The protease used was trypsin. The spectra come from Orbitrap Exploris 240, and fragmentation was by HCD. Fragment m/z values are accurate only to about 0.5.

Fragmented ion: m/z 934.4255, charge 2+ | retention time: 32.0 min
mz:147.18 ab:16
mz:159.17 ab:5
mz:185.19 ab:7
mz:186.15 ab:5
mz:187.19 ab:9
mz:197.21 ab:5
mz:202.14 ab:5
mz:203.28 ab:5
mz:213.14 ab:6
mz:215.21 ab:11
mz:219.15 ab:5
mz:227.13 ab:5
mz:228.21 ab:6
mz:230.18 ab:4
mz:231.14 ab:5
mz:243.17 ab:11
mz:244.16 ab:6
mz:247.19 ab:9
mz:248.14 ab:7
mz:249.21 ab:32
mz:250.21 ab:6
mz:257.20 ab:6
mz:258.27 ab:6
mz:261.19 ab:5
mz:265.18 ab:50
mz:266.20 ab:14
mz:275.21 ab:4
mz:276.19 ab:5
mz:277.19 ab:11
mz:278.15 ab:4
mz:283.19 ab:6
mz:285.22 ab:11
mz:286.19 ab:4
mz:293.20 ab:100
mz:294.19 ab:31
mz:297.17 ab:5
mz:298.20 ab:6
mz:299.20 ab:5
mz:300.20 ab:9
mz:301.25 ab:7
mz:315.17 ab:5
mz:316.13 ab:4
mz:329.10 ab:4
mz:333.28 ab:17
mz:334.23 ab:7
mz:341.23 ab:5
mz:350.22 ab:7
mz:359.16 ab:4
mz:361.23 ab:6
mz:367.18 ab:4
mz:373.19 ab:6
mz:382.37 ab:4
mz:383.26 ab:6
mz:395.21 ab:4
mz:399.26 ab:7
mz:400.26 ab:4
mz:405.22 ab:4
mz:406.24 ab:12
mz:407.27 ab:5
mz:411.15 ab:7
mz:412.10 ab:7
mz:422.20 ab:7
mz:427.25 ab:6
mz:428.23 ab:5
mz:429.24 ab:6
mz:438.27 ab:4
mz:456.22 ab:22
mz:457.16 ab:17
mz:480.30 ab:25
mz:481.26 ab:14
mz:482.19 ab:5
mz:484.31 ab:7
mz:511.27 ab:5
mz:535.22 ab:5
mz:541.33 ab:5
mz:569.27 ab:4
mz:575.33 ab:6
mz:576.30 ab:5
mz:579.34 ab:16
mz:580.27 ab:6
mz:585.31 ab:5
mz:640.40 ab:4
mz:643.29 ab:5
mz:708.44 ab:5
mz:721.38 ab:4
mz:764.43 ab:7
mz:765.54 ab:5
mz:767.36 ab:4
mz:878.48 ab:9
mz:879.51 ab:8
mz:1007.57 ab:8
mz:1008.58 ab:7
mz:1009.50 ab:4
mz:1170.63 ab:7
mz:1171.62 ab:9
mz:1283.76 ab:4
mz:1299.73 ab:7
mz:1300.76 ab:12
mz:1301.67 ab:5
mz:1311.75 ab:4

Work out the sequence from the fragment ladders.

The precursor, m/z 934.4255 with charge state 2+, has neutral mass 1866.836 Da.

Start at 19.018 (water plus a proton) and follow the y series from the C-terminus:
y1 147.18: +128.16 = K/Q
y2 276.19: +129.01 = E
y3 333.28: +57.09 = G
y4 480.30: +147.02 = F
y5 579.34: +99.04 = V
y7 764.43: +185.09 = a gap (could be A + N, or G + K/Q, in either order)
y8 878.48: +114.05 = N
y9 1007.57: +129.09 = E
y10 1170.63: +163.06 = Y
y11 1299.73: +129.10 = E
From the last y ion to the intact peptide (MH+): 568.11 = a stretch of undetermined residues

b ladder from the N-terminus, baseline proton = 1.007:
b2 293.20: +292.19 = a gap (could be E + Y, in either order)
b3 456.22: +163.02 = Y
b4 569.27: +113.05 = L/I

Putting the steps together: [gap 292.19]YLEYEN[gap 185.09]VFGE(K/Q). This is not a full sequence. Any L could be I.

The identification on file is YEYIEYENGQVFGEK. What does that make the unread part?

- YE: calculated 292.106, observed 292.19
- GQ: calculated 185.080, observed 185.09
Calculated mass 1866.831 Da; observed 1866.836 Da.

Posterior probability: 0.99
Ion assignments:
293.20: b2
265.18: a2
480.30: y4
456.22: b3
333.28: y3
579.34: y5
147.18: y1
878.48: y8
1007.57: y9
1170.63: y10
764.43: y7
1299.73: y11
580.27: y5 iso1
541.33: a4
276.19: y2
275.21: b2-18
438.27: b3-18
569.27: b4